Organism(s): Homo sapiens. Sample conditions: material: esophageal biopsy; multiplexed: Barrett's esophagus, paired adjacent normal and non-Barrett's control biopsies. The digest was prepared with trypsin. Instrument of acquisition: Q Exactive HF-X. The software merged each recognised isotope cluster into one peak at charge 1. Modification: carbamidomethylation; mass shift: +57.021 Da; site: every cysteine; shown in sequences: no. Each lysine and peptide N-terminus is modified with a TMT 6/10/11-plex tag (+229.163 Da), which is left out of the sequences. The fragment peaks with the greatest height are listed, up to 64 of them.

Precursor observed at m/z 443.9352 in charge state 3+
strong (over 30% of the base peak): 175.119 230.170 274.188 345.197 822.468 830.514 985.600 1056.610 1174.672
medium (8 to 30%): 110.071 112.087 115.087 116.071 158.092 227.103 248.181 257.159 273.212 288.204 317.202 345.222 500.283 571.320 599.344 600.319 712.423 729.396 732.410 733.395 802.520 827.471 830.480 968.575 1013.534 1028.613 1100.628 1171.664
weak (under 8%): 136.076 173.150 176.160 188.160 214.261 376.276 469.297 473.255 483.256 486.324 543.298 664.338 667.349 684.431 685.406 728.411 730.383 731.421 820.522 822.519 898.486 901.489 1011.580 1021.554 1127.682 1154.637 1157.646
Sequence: N(+0.98)QKPEVR, highly likely
Modifications: deamidation on N1; Elemental formula: C52[13C]8H102N14[15N]2O17; Calculated mass: 1328.7818 Da; Matched intensity: 55%; From protein: Large ribosomal subunit protein eL24 (RPL24, P83731); Protein's organism: Homo sapiens
Peak labels: {"175.119": "y1", "230.170": "cleaved tag", "345.197": "b1", "274.188": "y2", "985.600": "y6", "1056.610": "b5", "830.514": "b3", "158.092": "y1-17", "1028.613": "a5", "802.520": "a3", "112.087": "R-17 immonium", "227.103": "internal PE", "257.159": "y2-17", "968.575": "y6-17", "712.423": "internal QKPE", "500.283": "y4", "317.202": "a1", "486.324": "internal QK", "483.256": "y4-17", "473.255": "b2"}